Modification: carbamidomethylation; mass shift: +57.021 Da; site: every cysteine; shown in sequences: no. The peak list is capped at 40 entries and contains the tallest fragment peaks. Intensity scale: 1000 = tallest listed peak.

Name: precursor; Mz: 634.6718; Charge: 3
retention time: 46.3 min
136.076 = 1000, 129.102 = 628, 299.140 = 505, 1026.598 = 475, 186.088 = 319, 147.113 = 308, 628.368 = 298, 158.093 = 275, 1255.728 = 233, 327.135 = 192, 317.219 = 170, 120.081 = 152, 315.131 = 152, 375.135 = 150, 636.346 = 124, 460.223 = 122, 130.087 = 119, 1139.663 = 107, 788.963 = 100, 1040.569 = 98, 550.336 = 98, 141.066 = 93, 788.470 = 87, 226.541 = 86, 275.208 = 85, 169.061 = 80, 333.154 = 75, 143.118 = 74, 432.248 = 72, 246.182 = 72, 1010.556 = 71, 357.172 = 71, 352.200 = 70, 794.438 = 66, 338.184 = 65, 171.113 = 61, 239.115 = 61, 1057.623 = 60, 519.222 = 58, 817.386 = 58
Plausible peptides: {"NAEFGQPTGEVKEGIVVK": "90%"}
Mods: none
Calculated monoisotopic mass: 1900.9894 Da
Precursor error: +2.2 ppm
Intensity explained: 41%
Bonds covered: 7 of 17
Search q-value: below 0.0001
Species: Fervidobacterium pennivorans
Cleavage: one end was not made by the enzyme
Order not shown by the fragments: N1-A2, F4-G5, P7-T8, G9-V16
Annotation: 129.10 y1-H2O | 186.09 b2 | 147.11 y1 | 628.37 y12²⁺ | 158.09 a2 | 1255.73 y12 | 120.08 imm(F) | 315.13 b3 | 130.09 y1-NH3 | 169.06 b2-NH3 | 333.15 FGQ internal | 246.18 y2 | 794.44 y15²⁺ | 1057.62 y10 | 519.22 b5

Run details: The specimen is from Fervidobacterium pennivorans DSM 9078. Conditions of this sample: strain: DSM 9078; genome: CP003260. Proteolysis was carried out with trypsin. Analysis was carried out on Orbitrap Exploris 480.